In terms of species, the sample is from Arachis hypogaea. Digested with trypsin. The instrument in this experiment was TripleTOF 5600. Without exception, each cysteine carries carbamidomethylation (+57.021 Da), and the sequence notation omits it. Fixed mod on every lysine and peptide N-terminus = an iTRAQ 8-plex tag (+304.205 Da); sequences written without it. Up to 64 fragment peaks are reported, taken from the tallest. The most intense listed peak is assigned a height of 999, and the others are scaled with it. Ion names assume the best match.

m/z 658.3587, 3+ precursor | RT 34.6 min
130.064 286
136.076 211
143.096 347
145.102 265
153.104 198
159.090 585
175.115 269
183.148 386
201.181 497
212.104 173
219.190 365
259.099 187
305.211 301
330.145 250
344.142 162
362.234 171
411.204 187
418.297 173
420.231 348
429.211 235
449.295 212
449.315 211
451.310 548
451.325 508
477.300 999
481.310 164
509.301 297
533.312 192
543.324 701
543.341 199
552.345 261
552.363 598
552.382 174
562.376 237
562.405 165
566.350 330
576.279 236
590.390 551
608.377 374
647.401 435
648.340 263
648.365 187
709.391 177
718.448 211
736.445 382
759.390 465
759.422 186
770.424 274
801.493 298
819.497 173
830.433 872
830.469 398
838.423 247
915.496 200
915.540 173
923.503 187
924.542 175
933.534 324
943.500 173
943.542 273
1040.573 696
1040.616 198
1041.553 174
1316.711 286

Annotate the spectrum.
451.325	y1 +K
566.350	y2 +D
736.445	y4 +GI
362.234	b1 +G
509.301	b2 +F
608.377	b3 +V
923.503	b6 +ISD
718.448	y4-H2O
481.310	a2
159.090	imm W
305.211	whole tag

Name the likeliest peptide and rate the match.
GFVISDWQGIDK
Confidence in the match: firm, 99%

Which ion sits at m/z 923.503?
m/z 923.503 represents b6, namely the first 6 residues (GFVISD), charge 1+.

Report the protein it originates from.
Beta-glucosidase (Ahy_B04g069840, A0A444ZDQ2), residues 320 to 331; number of other genes with the same peptide: 1.